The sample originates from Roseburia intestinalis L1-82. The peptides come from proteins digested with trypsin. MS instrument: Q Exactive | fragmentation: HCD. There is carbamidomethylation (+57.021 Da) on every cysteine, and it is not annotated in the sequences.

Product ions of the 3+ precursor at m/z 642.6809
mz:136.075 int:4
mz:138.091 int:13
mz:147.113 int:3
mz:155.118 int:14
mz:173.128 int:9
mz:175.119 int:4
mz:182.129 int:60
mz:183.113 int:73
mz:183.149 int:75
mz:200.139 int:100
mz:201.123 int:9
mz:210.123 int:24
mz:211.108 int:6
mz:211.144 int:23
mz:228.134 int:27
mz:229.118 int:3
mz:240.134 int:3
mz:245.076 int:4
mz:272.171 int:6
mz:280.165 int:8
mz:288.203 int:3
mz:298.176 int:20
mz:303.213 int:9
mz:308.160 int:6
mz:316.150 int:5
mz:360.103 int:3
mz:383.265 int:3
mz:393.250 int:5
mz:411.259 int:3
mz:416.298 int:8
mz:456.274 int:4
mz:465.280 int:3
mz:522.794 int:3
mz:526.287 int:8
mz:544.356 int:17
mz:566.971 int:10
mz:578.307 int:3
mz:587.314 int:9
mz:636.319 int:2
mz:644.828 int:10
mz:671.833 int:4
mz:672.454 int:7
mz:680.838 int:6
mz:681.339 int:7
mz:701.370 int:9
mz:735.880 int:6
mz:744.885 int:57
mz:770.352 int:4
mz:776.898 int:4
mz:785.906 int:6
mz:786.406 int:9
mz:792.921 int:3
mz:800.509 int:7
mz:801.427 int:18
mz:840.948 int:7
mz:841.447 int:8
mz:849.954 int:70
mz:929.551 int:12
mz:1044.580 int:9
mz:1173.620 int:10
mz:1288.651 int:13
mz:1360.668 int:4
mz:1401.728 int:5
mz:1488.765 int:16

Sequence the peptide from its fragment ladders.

The precursor sits at m/z 642.6809 with charge 3+, so the neutral mass is 1925.021 Da.

y ladder as read from the C-terminus, with water plus a proton (19.018) as the base:
y1 147.113: +128.095 = K
y2 303.213: +156.100 = R
y3 416.298: +113.085 = L/I
y4 544.356: +128.058 = Q
y5 672.454: +128.098 = K
y6 800.509: +128.055 = Q
y7 929.551: +129.042 = E
y8 1044.580: +115.029 = D
y9 1173.620: +129.040 = E
y10 1288.651: +115.031 = D
y11 1401.728: +113.077 = L/I
y12 1488.765: +87.037 = S
What is left from the last y ion to MH+: 437.26 = a gap that this step does not resolve

Together the steps give <gap 437.26>SLDEDEQKQLRK, with each open stretch written as its mass. L is written for L/I.

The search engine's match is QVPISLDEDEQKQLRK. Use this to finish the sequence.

437.26: QVPI, 437.264 by calculation
Its calculated mass is 1925.022 Da, and the precursor gives 1925.021.

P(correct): 99%
Identified fragments: y1 = 147.113, y2 = 303.213, y3 = 416.298, y4 = 544.356, y5 = 672.454, y6 = 800.509, y7 = 929.551, y7^2+ = 465.280, y8 = 1044.580, y8^2+ = 522.794, y9 = 1173.620, y9^2+ = 587.314, y10 = 1288.651, y10^2+ = 644.828, y11 = 1401.728, y11^2+ = 701.370, y12 = 1488.765, y12^2+ = 744.885, y13^2+ = 801.427, y14^2+ = 849.954, y14^3+ = 566.971, b2 = 228.134, y7-H2O^2+ = 456.274, y9-H2O^2+ = 578.307, y10-NH3^2+ = 636.319, y12-H2O^2+ = 735.880, y13-NH3^2+ = 792.921, y14-H2O^2+ = 840.948, y14-NH3^2+ = 841.447, b2-H2O = 210.123, b2-NH3 = 211.108, b3-NH3 = 308.160, a2 = 200.139, int. IS-CO = 173.128, int. IS-H2O = 183.113, int. PI-CO = 183.149, int. IS = 201.123, int. PI = 211.144, int. LD = 229.118, int. DE = 245.076, int. PIS-H2O = 280.165, int. PIS = 298.176, int. SLD = 316.150, int. DED = 360.103, int. PISL = 411.259, int. PISLD = 526.287